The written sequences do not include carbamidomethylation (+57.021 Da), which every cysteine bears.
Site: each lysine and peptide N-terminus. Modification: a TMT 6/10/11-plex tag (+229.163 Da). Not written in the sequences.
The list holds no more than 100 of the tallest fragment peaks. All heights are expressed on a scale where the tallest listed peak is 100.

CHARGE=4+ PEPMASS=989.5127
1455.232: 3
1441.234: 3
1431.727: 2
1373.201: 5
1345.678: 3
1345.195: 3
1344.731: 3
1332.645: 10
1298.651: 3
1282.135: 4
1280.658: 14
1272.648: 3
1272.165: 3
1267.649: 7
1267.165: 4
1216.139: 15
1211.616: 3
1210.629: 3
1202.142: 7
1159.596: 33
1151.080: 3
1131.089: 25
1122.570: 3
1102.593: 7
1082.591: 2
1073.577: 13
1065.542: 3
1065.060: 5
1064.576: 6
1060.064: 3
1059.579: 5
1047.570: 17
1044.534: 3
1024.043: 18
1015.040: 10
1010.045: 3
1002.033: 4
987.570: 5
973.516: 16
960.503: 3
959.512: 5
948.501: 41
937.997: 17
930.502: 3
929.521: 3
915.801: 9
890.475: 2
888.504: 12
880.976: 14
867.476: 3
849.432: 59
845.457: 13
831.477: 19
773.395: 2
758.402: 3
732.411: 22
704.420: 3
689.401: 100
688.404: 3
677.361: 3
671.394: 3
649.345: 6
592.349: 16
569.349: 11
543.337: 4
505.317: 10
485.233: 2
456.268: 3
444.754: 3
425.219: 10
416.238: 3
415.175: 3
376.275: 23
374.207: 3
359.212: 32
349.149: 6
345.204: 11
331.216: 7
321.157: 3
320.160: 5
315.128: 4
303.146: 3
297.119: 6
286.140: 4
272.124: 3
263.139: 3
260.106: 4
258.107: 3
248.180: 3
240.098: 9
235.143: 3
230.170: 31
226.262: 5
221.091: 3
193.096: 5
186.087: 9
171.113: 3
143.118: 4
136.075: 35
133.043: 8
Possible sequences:
1. EPLYVGVDDDKANATVDGLEQGYVVCPSEK: 0.99
Elemental formula: C165[13C]12H279N38[15N]3O58S; Precursor error: +1.0 ppm; Share of listed intensity explained: 85%; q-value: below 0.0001; Protein match: ATP-dependent RNA helicase DDX18 (DDX18, Q9NVP1); Residues: 382-411; Protein's organism: Homo sapiens; Precursor neutral mass: 3954.022 Da; Residues the ladder does not order: none
Labelled peaks:
ion	m/z
imm. C(cam)	133.04
imm. Y	136.08
GL-CO internal	143.12
GL internal	171.11
AN internal	186.09
GY-CO internal	193.10
GY internal	221.09
intact tag	230.17
YV-CO internal	235.14
EQ-H2O internal	240.10
EQ internal	258.11
VC internal	260.11
YV internal	263.14
GVD internal	272.12
DGL internal	286.14
EQG-H2O internal	297.12
EQG internal	315.13
YVG internal	320.16
a1	331.22
y4 2+	345.20
QGY internal	349.15
b1	359.21
PLY internal	374.21
y1	376.28
y5 2+	425.22
b2	456.27
y2	505.32
b3	569.35
y3	592.35
y4-H2O	671.39
y4	689.40
a4	704.42
b4	732.41
b5	831.48
b11 2+	845.46
y5	849.43
b12 2+	880.98
b6	888.50
b13 2+	938.00
y6	948.50
b14 2+	973.52
b7	987.57
b15-H2O 2+	1015.04
b15 2+	1024.04
y7	1047.57
b16-H2O 2+	1064.58
b16-NH3 2+	1065.06
b16 2+	1073.58
b8	1102.59
b17-NH3 2+	1122.57
b17 2+	1131.09
b18-NH3 2+	1151.08
b18 2+	1159.60
y8	1210.63
b19 2+	1216.14
y9	1267.65
b20 2+	1280.66
b10	1332.65
b22 2+	1373.20

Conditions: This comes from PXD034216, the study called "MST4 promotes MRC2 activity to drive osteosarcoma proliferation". Sample origin: Homo sapiens. Sample conditions: strain: SaOS-2; material: osteosarcoma cells; tmt mix: MST4 overexpression and empty vector control, three replicates each. Protease: trypsin. Fragmentation: HCD; instrument: Orbitrap Fusion.